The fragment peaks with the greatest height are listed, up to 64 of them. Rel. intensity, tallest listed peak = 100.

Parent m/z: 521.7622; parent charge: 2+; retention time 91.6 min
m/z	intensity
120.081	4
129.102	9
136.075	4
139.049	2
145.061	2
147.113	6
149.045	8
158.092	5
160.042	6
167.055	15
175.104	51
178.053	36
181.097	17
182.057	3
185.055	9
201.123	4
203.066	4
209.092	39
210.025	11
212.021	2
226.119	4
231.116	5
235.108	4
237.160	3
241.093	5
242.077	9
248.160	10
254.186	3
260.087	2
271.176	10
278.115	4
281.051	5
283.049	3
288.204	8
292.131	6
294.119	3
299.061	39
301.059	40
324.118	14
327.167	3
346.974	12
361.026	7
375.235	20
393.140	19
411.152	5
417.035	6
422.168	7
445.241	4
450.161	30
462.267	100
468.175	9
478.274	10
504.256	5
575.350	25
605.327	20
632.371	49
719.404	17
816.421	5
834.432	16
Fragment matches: 288.204 [y2 +IR] | 375.235 [y3 +S] | 462.267 [y4 +S] | 575.350 [y5 +I] | 632.371 [y6 +G] | 719.404 [y7 +S] | 834.432 [y8 +D] | 209.092 [b2 +[Gln->pyro-Glu]-QP] | 324.118 [b3 +D] | 411.152 [b4 +S] | 468.175 [b5 +G] | 158.092 [y1-NH3] | 271.176 [y2-NH3] | 445.241 [y4-NH3] | 816.421 [y8-H2O] | 393.140 [b4-H2O] | 450.161 [b5-H2O] | 181.097 [a2] | 145.061 [SG internal] | 185.055 [DS-H2O internal] | 201.123 [IS internal] | 203.066 [DS internal] | 242.077 [DSG-H2O internal] | 260.087 [DSG internal]
Likeliest peptide: [Gln->pyro-Glu]-QPDSGISSIR - 99%
PTMs: cyclisation to pyroglutamate on the N-terminus
Calculated mass: 1041.5091 Da
Error: +0.7 ppm
Intensity explained: 54%
Cleavages seen: 7 of 9
Protein's organism: Homo sapiens
Neutral mass: 1041.510 Da

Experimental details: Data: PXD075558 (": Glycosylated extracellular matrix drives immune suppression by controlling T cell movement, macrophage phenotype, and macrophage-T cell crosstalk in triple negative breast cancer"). The sample was obtained from Homo sapiens. The protease used was trypsin. Data acquired on Q Exactive.